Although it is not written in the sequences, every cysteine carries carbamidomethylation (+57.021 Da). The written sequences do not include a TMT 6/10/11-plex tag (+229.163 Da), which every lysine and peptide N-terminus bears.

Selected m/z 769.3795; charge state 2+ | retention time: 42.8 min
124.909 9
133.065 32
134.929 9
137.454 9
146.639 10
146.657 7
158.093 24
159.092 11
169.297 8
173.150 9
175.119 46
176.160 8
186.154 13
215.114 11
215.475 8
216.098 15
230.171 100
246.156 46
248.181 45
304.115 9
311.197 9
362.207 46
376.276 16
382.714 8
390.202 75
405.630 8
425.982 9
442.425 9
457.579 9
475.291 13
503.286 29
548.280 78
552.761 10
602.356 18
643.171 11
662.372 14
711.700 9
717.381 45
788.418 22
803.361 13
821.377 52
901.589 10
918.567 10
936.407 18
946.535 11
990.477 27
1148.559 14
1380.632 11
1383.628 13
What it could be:
1) CLVDASDTSQGR, almost certain
PTMs: only the fixed ones
Calculated mass: 1536.7405 Da
Precursor mass error: +2.6 ppm
Share of listed intensity explained: 63%
Bonds covered: 7 of 11
Source protein: NAD(+) hydrolase SARM1 (Sarm1, Q6PDS3)
Protein positions: 311-322
Organism: Mus musculus
Measured neutral mass: 1536.744 Da
Order not shown by the fragments: S6-D7, T8-G11
Fragment assignments:
- 230.171: tag ion
- 548.280: y5
- 390.202: b1
- 821.377: y8
- 175.119: y1
- 362.207: a1
- 717.381: b4
- 503.286: b2
- 990.477: b7
- 158.093: y1-NH3
- 788.418: b5
- 602.356: b3
- 936.407: y9
- 216.098: internal SQ
- 1148.559: y11
- 803.361: y8-H2O
- 475.291: a2
- 215.114: y2-NH3
- 304.115: internal SDT

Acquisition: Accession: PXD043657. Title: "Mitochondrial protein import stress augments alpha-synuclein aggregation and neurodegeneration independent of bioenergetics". Organism of origin: Mus musculus. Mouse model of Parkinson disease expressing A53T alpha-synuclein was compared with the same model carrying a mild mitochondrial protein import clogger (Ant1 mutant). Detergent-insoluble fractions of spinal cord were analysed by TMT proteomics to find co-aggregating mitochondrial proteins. Conditions of this sample: material: spinal cord, Triton X-100 insoluble fraction; extract: 0.5% Triton X-100 insoluble fraction. The peptides come from proteins digested with trypsin. Recorded on Orbitrap Fusion Lumos.